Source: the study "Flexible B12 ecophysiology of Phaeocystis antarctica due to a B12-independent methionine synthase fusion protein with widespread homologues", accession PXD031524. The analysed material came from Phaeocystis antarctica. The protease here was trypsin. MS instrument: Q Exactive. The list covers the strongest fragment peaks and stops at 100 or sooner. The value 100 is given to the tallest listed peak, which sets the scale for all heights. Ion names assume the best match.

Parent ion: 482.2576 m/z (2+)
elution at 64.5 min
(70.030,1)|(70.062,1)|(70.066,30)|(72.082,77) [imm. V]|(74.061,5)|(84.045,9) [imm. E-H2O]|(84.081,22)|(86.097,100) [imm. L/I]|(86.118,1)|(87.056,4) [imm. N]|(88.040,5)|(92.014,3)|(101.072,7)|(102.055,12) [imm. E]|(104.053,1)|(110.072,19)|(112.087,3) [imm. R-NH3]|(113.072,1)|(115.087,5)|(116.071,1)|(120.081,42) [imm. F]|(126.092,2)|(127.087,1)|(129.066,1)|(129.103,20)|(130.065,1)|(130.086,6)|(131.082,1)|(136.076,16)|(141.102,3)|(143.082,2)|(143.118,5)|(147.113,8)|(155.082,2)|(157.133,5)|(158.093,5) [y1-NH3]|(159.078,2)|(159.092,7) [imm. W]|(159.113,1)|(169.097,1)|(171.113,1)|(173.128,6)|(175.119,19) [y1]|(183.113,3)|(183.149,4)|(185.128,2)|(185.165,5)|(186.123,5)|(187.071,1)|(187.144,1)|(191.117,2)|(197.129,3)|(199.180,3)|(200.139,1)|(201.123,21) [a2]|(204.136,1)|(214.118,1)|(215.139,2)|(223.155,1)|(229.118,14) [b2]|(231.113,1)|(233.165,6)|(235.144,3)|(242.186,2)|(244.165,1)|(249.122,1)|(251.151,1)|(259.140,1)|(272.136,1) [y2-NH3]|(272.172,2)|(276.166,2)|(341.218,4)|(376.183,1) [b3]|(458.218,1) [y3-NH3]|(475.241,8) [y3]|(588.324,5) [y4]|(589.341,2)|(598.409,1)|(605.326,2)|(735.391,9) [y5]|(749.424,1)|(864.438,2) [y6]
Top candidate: VEFIWNR
Confidence in the match: 90%
Mods: none | Precursor error: +3.4 ppm | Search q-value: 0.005 | Source protein: biotin carboxylase (PANT1444_LOCUS14223, A0A7S0HS30) | Organism: Phaeocystis antarctica | Neutral mass: 962.501 Da | Order not shown by the fragments: W5-N6